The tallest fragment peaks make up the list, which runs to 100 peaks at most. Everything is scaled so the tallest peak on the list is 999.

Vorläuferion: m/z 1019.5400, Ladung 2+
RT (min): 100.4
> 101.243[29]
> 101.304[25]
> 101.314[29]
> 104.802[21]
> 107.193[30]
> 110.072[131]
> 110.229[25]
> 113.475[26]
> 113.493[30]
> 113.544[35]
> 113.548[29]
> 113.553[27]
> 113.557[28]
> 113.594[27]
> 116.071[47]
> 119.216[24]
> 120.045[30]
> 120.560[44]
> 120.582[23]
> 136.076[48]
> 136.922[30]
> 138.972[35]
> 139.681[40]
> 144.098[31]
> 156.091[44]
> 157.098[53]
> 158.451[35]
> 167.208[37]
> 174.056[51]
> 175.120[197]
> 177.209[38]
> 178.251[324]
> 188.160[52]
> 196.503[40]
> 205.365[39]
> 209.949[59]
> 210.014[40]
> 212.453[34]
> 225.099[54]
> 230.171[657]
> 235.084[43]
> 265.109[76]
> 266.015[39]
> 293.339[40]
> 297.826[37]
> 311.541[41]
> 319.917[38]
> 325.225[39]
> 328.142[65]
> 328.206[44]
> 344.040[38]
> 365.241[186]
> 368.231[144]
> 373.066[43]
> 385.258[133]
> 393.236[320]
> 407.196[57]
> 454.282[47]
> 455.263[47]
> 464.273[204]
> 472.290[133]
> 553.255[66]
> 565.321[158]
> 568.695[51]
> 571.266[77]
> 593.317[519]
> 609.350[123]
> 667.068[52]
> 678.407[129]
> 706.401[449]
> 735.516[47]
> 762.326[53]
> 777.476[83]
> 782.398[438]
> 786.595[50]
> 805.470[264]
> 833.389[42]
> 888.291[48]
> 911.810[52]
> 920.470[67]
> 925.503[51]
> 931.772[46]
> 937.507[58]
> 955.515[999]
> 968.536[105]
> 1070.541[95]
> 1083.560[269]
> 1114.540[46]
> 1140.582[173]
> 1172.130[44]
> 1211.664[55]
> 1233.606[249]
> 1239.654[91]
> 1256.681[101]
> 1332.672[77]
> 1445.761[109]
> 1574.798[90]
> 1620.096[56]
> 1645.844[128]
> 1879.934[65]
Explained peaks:
110.07 immonium H
136.08 immonium Y
157.10 int(GV)
175.12 y1
225.10 int(HS)
230.17 tag ion
328.14 int(W[+3.9949]H)
365.24 a1
368.23 y3-NH3
385.26 y3
393.24 b1
454.28 y4-H2O
455.26 y4-NH3
464.27 b2
472.29 y4
565.32 a3
593.32 b3
609.35 y5
678.41 a4
706.40 b4
777.48 a5
782.40 y6-NH3
805.47 b5
937.51 y8-H2O
955.52 y8
968.54 b6
1070.54 y9
1083.56 b7
1140.58 b8
1211.66 a9
1233.61 y10
1239.65 b9
1332.67 y11
1445.76 y12
1574.80 y13
1645.84 y14
Rank 1: [+229.1629]-YAELVYDGVW[+3.9949]HSPLR
Estimated confidence: 0.90
Calculated mass: 2037.0523 Da
Share of listed intensity explained: 70%
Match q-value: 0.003
Protein match: Argininosuccinate synthase (argG, B8FWX2)
Protein positions: 306-320

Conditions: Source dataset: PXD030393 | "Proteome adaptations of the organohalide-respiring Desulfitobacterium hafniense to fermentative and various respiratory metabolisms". The sample was taken from Desulfitobacterium hafniense DCB-2. Proteins were digested with trypsin. Data were collected with HCD fragmentation on Orbitrap Fusion Lumos.